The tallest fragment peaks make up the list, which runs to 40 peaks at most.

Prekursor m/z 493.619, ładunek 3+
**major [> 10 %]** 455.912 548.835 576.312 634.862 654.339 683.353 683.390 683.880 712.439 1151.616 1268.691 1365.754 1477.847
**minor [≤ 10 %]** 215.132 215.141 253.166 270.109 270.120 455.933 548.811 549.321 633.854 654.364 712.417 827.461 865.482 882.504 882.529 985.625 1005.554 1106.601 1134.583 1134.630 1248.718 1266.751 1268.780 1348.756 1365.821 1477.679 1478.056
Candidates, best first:
1) IPGDLRDLRVEPV (confidence 99%)
Molecular formula: C65H111N19O20 | Calculated monoisotopic mass: 1477.8253 Da
Labelled peaks: 215.141: y2, 270.109: internal PGD, 548.835: y9++, 634.862: y11++, 683.390: y12++, 683.880: y12++ iso1, 712.439: y6, 827.461: y7, 1268.691: y11, 1348.756: y12-NH3, 1365.754: y12

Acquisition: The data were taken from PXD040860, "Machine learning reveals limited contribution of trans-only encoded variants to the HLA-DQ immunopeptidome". Sampled organism(s): Homo sapiens. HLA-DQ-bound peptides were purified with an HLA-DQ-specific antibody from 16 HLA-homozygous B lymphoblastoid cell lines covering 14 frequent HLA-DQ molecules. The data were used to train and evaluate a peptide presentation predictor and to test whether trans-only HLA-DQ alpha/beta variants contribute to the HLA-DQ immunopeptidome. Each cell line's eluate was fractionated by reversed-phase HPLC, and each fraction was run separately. Recorded for this sample: run type: fraction series; strain: IHW09063; material: HLA-homozygous B lymphoblastoid cells; medium: RPMI with 15% fetal bovine serum and sodium pyruvate; extract: HLA-DQ-bound peptides (SPVL3 antibody affinity eluate); fraction: RP-HPLC fraction 21. These are peptides measured without any protease digest. The measurements were made on TripleTOF 5600.